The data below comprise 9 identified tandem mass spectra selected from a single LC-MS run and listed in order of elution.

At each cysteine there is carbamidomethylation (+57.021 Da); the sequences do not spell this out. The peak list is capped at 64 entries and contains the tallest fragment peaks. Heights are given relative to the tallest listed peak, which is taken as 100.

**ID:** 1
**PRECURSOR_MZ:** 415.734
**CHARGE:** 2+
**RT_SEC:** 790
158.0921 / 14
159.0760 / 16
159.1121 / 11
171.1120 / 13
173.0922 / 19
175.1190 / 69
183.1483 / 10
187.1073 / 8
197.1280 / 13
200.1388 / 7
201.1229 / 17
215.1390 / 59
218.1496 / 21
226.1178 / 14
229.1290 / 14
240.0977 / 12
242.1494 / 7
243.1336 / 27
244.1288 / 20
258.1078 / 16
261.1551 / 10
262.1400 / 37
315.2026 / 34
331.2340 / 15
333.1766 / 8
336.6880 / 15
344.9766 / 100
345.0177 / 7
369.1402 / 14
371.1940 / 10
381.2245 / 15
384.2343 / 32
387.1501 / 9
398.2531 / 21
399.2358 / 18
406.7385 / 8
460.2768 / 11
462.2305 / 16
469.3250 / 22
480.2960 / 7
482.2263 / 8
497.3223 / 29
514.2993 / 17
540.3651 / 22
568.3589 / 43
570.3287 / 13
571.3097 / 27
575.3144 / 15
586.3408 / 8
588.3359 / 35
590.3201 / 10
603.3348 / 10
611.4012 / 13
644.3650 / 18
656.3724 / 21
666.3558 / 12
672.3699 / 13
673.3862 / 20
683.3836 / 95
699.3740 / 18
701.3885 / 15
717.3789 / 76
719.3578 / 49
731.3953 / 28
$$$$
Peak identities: 218.15 y2, 331.23 y3, 460.28 y4, 588.34 y5, 717.38 y6, 243.13 b2, 371.19 b3, 200.14 y2-H2O, 201.12 y2-NH3, 570.33 y5-H2O, 571.31 y5-NH3, 699.37 y6-H2O, 482.23 b4-H2O, 215.14 a2, 369.14 internal EQE-H2O, 387.15 internal EQE
Proposed peptides:
- IEQELAK (0.99)
Backbone bonds with an ion: 5 of 6
Stretches of unproven order: A6-K7
Likely co-fragmented peptide: RVQLADK/2 at m/z 415.25, with 262.14 y2, 333.18 y3, 384.23 b3, 497.32 b4, 568.36 b5, 673.39 y6, 683.38 b6

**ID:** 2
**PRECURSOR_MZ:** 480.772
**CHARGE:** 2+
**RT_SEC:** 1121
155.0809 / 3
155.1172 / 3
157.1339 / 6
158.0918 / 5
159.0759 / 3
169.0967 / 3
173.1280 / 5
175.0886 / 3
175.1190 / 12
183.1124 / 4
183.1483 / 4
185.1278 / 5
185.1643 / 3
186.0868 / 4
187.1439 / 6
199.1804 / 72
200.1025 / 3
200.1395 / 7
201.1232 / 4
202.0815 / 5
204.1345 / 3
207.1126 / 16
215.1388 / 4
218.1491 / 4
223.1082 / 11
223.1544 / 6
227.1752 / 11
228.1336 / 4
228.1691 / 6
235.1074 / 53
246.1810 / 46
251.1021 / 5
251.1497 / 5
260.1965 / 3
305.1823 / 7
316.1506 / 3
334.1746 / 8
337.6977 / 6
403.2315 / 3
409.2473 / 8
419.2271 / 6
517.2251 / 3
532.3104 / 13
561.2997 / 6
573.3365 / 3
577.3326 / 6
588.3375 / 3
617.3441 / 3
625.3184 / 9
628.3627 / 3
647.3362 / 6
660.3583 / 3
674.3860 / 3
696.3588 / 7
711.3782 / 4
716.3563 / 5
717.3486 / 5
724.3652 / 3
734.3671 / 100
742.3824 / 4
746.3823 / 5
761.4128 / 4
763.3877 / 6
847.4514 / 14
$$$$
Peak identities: 218.15 y2, 305.18 y3, 419.23 y4, 532.31 y5, 647.34 y6, 734.37 y7, 847.45 y8, 227.18 b2, 200.14 y2-H2O, 201.12 y2-NH3, 716.36 y7-H2O, 199.18 a2, 159.08 internal SA, 202.08 internal NS, 228.13 internal LN, 316.15 internal ISD
Proposed peptides:
- LISDLNSAK (0.99)
Backbone bonds with an ion: 7 of 8
Stretches of unproven order: A8-K9

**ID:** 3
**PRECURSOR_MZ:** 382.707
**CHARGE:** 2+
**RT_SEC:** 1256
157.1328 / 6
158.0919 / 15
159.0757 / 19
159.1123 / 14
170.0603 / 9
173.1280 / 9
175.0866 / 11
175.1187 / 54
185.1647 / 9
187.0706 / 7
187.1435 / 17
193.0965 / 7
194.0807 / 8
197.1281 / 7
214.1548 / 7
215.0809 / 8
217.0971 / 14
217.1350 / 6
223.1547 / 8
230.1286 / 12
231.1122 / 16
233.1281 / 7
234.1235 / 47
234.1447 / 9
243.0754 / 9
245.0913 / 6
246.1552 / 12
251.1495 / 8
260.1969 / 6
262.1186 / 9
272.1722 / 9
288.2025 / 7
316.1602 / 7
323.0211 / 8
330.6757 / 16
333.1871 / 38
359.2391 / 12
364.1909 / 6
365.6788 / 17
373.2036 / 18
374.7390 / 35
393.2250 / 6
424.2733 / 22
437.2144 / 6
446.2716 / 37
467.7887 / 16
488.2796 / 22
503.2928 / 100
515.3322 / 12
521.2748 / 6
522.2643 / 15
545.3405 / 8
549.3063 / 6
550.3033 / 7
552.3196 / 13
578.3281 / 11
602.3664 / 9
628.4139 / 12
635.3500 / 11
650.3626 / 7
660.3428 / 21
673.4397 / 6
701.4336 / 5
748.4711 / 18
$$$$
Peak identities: 175.12 y1, 333.19 y3, 446.27 y4, 503.29 y5, 650.36 y6, 262.12 b2, 158.09 y1-NH3, 316.16 y3-NH3, 245.09 b2-NH3, 234.12 a2
Proposed peptides:
- NFGLGTR (0.99)
Backbone bonds with an ion: 5 of 6
Stretches of unproven order: G5-T6

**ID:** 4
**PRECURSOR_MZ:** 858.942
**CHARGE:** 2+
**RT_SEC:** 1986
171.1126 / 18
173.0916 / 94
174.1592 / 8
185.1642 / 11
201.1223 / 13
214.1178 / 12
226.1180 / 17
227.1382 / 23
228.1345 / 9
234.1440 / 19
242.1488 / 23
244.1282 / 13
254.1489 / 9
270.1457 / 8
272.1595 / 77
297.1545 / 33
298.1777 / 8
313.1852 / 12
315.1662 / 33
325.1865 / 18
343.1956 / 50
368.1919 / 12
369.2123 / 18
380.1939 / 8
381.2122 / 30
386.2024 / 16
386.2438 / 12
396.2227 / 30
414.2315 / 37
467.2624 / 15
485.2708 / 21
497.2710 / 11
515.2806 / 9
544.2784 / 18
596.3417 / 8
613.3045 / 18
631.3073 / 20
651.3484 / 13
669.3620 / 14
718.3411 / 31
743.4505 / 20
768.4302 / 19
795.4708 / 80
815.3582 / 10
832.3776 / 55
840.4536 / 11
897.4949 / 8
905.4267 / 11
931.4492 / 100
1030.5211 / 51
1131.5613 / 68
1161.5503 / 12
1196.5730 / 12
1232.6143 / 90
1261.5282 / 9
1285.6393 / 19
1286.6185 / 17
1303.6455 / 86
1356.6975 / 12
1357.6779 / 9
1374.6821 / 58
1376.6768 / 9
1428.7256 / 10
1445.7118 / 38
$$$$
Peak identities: 234.14 y2, 381.21 y3, 544.28 y4, 631.31 y5, 718.34 y6, 832.38 y7, 931.45 y8, 1030.52 y9, 1131.56 y10, 1232.61 y11, 1303.65 y12, 1374.68 y13, 1445.71 y14, 173.09 b2, 272.16 b3, 343.20 b4, 414.23 b5, 485.27 b6, 613.30 y5-H2O, 815.36 y7-NH3, 1285.64 y12-H2O, 1286.62 y12-NH3, 1357.68 y13-NH3, 254.15 b3-H2O, 325.19 b4-H2O, 396.22 b5-H2O, 467.26 b6-H2O, 669.36 b8-H2O, 768.43 b9-H2O, 171.11 internal AV, 201.12 internal TV, 214.12 internal VN, 226.12 internal AAT-H2O, 242.15 internal AVA, 244.13 internal AAT, 313.19 internal VVN, 315.17 internal AAAT
Proposed peptides:
- TAVAAATTVVNSSYFSK (0.99)
Backbone bonds with an ion: 14 of 16
Stretches of unproven order: T1-A2, S16-K17

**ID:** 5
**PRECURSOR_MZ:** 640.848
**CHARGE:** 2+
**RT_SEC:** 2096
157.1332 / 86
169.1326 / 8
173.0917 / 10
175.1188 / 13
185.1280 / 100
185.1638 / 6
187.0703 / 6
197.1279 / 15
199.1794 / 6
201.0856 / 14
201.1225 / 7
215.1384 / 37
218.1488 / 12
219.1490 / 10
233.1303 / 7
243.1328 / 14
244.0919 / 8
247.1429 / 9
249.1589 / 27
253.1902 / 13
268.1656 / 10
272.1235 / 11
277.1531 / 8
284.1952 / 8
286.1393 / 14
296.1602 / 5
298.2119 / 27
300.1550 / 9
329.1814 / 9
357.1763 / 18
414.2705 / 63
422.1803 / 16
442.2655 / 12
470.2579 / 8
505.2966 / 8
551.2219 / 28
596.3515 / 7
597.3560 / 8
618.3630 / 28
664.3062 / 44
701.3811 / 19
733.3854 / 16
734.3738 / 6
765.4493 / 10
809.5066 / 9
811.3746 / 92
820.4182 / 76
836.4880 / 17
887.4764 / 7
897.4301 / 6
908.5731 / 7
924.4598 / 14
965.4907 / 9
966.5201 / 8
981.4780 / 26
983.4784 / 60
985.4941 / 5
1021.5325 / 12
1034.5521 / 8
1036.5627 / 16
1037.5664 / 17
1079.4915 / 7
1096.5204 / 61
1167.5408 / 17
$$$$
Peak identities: 218.15 y2, 414.27 y4, 618.36 y6, 733.39 y7, 820.42 y8, 983.48 y9, 185.13 b2, 298.21 b3, 201.12 y2-NH3, 157.13 a2, 268.17 internal PVA
Proposed peptides:
- ALLYSDGFPVAK (0.99)
Backbone bonds with an ion: 7 of 11
Stretches of unproven order: A1-L2, G7-F8, P9-V10, A11-K12

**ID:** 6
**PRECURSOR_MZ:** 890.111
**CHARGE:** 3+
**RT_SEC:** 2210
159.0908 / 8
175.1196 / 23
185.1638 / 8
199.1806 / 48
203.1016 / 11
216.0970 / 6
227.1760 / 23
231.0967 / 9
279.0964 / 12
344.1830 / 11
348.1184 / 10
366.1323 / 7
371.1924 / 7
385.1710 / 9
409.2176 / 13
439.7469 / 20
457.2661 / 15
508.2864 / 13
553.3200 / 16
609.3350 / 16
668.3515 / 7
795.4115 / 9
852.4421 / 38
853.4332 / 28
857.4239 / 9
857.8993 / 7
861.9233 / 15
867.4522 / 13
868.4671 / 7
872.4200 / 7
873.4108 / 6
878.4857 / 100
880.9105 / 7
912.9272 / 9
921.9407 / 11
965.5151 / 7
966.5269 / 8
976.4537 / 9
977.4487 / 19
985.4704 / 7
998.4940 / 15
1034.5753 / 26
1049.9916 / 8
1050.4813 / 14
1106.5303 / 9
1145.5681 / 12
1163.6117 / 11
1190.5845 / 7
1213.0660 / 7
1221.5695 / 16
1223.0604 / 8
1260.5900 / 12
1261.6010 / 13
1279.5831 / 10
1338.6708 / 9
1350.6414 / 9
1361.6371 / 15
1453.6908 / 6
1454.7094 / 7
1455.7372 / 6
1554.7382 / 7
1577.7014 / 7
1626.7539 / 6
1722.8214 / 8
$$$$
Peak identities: 175.12 y1, 553.32 y4, 668.35 y5, 878.49 y7, 439.75 y7^2, 1034.58 y9, 1163.61 y10, 857.42 y15^2, 985.47 y17^2, 1049.99 y18^2, 1106.53 y19^2, 1221.57 y21^2, 227.18 b2, 457.27 b4, 912.93 y16-NH3^2, 976.45 y17-H2O^2, 1213.07 y21-NH3^2, 199.18 a2, 203.10 internal TE-CO, 216.10 internal QS, 231.10 internal TE, 279.10 internal DY, 344.18 internal ITE, 371.19 internal LEQ
Proposed peptides:
- LITELEQQSGDYQEGVPLDHQIR (0.99)
Backbone bonds with an ion: 11 of 22
Stretches of unproven order: T3-E4, S9-Q13, G15-V16, P17-L18, H20-I22

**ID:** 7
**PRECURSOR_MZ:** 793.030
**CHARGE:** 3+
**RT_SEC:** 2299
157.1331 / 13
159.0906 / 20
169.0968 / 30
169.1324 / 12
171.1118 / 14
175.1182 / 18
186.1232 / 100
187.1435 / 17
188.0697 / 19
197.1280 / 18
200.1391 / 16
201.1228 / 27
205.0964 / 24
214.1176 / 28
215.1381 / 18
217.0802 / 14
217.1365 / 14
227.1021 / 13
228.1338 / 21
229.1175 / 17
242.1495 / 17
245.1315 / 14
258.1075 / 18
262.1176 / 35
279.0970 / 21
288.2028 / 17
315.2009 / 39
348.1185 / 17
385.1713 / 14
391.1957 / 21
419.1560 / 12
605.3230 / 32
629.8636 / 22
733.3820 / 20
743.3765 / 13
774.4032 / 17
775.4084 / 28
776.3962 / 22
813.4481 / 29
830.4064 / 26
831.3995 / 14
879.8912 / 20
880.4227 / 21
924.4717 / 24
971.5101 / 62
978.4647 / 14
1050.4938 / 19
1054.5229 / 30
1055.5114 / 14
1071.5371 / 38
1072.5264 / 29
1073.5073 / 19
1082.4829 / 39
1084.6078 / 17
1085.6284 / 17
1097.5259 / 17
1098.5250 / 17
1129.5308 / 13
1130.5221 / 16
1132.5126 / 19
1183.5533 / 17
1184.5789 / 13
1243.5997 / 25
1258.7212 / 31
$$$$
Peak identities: 175.12 y1, 391.20 y3, 605.32 y5, 733.38 y6, 1054.52 y9, 1183.55 y10, 879.89 y14^2, 1082.48 y17^2, 214.12 b2, 1130.52 b9-CH4SO, 186.12 a2
Proposed peptides:
- NVYEIHQM[+15.9949]YESSFQTLSER (0.90)
Backbone bonds with an ion: 8 of 18
Stretches of unproven order: N1-V2, Y3-I5, H6-Y9, S11-F13, T15-L16, S17-E18

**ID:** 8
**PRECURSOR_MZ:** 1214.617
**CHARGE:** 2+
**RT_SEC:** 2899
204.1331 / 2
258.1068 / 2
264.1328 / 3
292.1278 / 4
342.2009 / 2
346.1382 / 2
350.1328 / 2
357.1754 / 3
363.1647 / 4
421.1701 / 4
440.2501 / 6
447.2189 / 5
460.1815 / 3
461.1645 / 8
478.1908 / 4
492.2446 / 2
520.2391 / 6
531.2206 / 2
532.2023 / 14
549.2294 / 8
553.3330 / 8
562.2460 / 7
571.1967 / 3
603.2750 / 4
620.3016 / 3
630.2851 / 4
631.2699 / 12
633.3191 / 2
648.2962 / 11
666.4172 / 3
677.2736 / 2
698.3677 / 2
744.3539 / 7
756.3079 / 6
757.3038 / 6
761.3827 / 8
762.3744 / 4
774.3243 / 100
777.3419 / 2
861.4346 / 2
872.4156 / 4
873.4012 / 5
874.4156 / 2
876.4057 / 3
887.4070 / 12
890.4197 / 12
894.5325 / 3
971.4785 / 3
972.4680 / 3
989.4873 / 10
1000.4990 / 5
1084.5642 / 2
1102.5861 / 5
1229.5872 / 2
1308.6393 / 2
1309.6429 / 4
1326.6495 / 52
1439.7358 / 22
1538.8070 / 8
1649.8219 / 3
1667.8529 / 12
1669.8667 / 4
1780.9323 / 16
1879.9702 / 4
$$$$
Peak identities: 204.13 y2, 447.22 y4, 562.25 y5, 677.27 y6, 774.32 y7, 887.41 y8, 1000.50 y9, 1229.59 y11, 1326.65 y12, 1439.74 y13, 1538.81 y14, 1667.85 y15, 1780.93 y16, 1879.97 y17, 292.13 b2, 363.16 b3, 478.19 b4, 549.23 b5, 648.30 b6, 761.38 b7, 890.42 b8, 989.49 b9, 1102.59 b10, 756.31 y7-H2O, 757.30 y7-NH3, 1308.64 y12-H2O, 1309.64 y12-NH3, 1649.82 y15-H2O, 346.14 b3-NH3, 460.18 b4-H2O, 461.16 b4-NH3, 531.22 b5-H2O, 532.20 b5-NH3, 630.29 b6-H2O, 631.27 b6-NH3, 744.35 b7-NH3, 872.42 b8-H2O, 873.40 b8-NH3, 971.48 b9-H2O, 972.47 b9-NH3, 1084.56 b10-H2O, 264.13 a2, 620.30 a6, 258.11 internal ADA, 342.20 internal VIE, 350.13 internal YAD, 357.18 internal ADAV, 421.17 internal YADA, 440.25 internal LPTQ, 553.33 internal PTQLI, 571.20 internal PDDNE
Proposed peptides:
- QYADAVIEVLPTQLIPDDNEGK (0.99)
Backbone bonds with an ion: 17 of 21
Stretches of unproven order: Q1-Y2, T12-Q13, N19-E20, G21-K22

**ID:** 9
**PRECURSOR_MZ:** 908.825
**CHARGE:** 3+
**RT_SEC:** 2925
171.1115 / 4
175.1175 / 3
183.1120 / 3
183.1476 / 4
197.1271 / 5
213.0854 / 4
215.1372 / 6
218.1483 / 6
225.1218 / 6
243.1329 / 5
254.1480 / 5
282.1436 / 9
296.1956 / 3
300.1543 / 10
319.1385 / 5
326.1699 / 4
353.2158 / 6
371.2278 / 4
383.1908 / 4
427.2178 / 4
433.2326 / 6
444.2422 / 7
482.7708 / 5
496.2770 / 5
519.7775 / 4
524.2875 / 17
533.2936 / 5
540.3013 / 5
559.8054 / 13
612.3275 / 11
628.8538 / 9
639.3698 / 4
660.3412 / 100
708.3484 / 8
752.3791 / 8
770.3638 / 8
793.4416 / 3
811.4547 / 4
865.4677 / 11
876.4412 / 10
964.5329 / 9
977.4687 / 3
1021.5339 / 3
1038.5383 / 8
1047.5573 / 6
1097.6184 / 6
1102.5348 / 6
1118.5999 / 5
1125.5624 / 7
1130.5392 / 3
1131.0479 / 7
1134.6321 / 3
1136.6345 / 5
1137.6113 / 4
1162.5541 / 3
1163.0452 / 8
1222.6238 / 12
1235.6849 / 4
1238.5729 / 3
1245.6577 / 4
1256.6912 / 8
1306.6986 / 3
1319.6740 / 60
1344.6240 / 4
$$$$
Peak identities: 218.15 y2, 444.24 y4, 612.33 y6, 1038.54 y10, 519.78 y10^2, 1125.56 y11, 1222.62 y12, 1319.67 y13, 660.34 y13^2, 171.11 b2, 383.19 b4, 496.28 b5, 1134.63 b11, 1235.68 b12, 427.22 y4-NH3, 197.13 internal VP, 213.09 internal PD, 215.14 internal EL-CO, 225.12 internal EL-H2O, 243.13 internal EL, 282.14 internal PPS, 326.17 internal IPD, 371.23 internal VTAV, 540.30 internal PSELL, 639.37 internal PSELLV
Proposed peptides:
- GIPDLPSELLVTAVPPSPTVEPAPEAK (0.90)
Backbone bonds with an ion: 12 of 26
Stretches of unproven order: G1-I2, P3-D4, P6-V11, A13-V14, P18-E21, P22-A23, P24-E25, A26-K27

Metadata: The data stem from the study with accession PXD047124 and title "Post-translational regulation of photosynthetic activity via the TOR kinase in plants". organism=Nicotiana benthamiana. The study asks how TOR kinase regulates the chloroplast ppGpp synthase RSH3. Proteomic runs in Nicotiana benthamiana leaves test proximity labelling of proteins by TurboID-LST8 against a TurboID-YFP control (with or without co-expressed RSH3-GFP, 30 min or 2 h biotin). They also map phosphosites on immunoprecipitated RSH3 N-terminal region-GFP after TOR inhibition with AZD-8055 or a mock control. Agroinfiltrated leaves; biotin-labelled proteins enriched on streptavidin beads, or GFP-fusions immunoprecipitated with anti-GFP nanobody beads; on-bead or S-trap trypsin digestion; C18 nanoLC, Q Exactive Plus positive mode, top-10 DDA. Recorded for this sample: material: leaf; treatment: biotin labelling; time: 30 min; extract: streptavidin enrichment of biotinylated proteins. Proteins were digested with trypsin. Fragmentation used: HCD.